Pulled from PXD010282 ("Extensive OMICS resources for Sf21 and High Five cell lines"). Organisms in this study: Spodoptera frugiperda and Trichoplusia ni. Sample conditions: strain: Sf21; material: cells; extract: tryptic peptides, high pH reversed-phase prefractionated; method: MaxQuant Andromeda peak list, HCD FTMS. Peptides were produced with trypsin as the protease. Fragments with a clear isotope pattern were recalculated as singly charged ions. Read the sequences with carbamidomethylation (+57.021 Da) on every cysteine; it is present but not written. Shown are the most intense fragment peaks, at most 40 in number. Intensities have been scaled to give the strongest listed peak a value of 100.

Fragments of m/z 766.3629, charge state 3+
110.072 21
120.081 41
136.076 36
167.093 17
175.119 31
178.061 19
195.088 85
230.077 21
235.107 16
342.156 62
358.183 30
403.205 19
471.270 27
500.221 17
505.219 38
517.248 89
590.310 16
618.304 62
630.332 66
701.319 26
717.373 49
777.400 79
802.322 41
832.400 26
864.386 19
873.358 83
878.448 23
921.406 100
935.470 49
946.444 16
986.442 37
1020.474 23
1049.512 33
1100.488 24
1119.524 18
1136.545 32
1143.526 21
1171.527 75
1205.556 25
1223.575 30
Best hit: GHFYLVDNQSSNGTFINNNR, very strong
Molecular formula: C99H145N31O33 | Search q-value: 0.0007 | Precursor neutral mass: 2296.067 Da
Marked peaks:
517.248	y4
195.088	b2
777.400	y6
630.332	y5
618.304	b5
342.156	b3
717.373	b6
935.470	y8
120.081	F immonium
505.219	b4
136.076	Y immonium
1049.512	y9
1136.545	y10
175.119	y1
1223.575	y11
832.400	b7
701.319	b13-18^2
1205.556	y11-18
878.448	y7
110.072	H immonium
230.077	int. DN
1143.526	b10-18
403.205	y3
1119.524	y10-17
167.093	a2
500.221	y4-17
590.310	a5
946.444	b8